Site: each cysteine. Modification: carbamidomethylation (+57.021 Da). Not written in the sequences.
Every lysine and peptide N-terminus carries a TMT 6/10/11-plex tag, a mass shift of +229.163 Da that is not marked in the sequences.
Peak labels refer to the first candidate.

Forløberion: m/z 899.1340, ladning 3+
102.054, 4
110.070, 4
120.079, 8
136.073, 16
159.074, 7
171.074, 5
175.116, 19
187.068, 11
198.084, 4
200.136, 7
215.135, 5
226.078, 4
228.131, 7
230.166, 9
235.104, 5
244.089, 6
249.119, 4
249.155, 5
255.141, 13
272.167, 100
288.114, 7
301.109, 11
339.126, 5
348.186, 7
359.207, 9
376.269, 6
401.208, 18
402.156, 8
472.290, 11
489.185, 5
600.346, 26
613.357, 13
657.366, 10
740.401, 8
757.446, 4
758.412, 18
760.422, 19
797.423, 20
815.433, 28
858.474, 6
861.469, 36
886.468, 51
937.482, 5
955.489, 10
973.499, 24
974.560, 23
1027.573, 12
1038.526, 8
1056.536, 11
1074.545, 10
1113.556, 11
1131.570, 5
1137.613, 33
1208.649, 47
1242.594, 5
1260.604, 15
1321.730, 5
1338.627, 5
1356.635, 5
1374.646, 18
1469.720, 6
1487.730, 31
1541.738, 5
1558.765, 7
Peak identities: 175.116 (y1+), 272.167 (y2+), 401.208 (y3+), 613.357 (y5+), 760.422 (y6+), 861.469 (y7+), 974.560 (y8+), 1137.613 (y9+), 1208.649 (y10+), 1321.730 (y11+), 359.207 (b1+), 472.290 (b2+), 600.346 (b3+), 657.366 (b4+), 758.412 (b5+), 815.433 (b6+), 886.468 (b7+), 973.499 (b8+), 1074.545 (b9+), 1131.570 (b10+), 1260.604 (b11+), 1374.646 (b12+), 1487.730 (b13+), 1558.765 (b14+), 255.141 (y2-NH3+), 740.401 (b5-H2O+), 797.423 (b6-H2O+), 955.489 (b8-H2O+), 1056.536 (b9-H2O+), 1113.556 (b10-H2O+), 1242.594 (b11-H2O+), 1356.635 (b12-H2O+), 1469.720 (b13-H2O+), 1541.738 (b14-NH3+), 858.474 (a7+), 159.074 (internal GT), 187.068 (internal GE), 200.136 (internal NI-CO), 215.135 (internal IT), 226.078 (internal EN-H2O), 228.131 (internal NI), 235.104 (internal AY), 244.089 (internal EN), 249.119 (internal TF), 288.114 (internal TGE), 301.109 (internal GEN), 348.186 (internal IAY), 402.156 (internal TGEN), 102.054 (Imm-E), 120.079 (Imm-F), 136.073 (Imm-Y), 230.166 (cleaved tag)
Best match: ELQGTGASTGENIAYITFVLEPR [90%]
Theoretical neutral mass: 2694.4068 Da
Precursor error: -9.9 ppm
Share of listed intensity explained: 92%
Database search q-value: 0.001
Precursor neutral mass: 2694.380 Da
Stretches of unproven order: V19-L20

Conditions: Organism: Nematostella vectensis. Experimental condition: material: decellularized mesoglea (extracellular matrix). Proteolysis: trypsin. The experiment used Q Exactive as its mass spectrometer.